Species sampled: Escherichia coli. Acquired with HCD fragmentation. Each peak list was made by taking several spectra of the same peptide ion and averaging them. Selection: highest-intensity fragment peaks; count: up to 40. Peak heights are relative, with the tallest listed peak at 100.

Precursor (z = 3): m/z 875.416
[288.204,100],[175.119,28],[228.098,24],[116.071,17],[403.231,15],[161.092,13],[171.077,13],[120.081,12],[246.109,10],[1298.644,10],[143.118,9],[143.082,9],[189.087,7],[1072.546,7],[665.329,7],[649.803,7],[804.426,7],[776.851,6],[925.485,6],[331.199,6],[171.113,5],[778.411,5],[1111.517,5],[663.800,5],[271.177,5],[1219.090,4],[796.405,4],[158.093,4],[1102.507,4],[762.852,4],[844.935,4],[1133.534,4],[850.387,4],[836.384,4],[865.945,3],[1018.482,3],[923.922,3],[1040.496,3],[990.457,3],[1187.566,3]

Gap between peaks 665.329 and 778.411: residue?
For a gap of 113.082, the match is leucine or isoleucine (L/I), with residue mass 113.084.

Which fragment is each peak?
175.119: y1
288.204: y2
403.231: y3
665.329: y5
778.411: y6
925.485: y7
1072.546: y8
1298.644: y10
1133.534: y19^2
189.087: b2
246.109: b3
158.093: y1-NH3
271.177: y2-NH3
171.077: b2-H2O
228.098: b3-H2O
161.092: a2
143.118: internal GI-CO
171.113: internal GI
120.081: Imm-F

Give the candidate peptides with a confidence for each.
STGIADTVLFGPEPEFFLFDDIR with a potassium ion in place of a proton (+37.956 Da) (unlocalised)
Assignment confidence: 99%
Not ruled out: -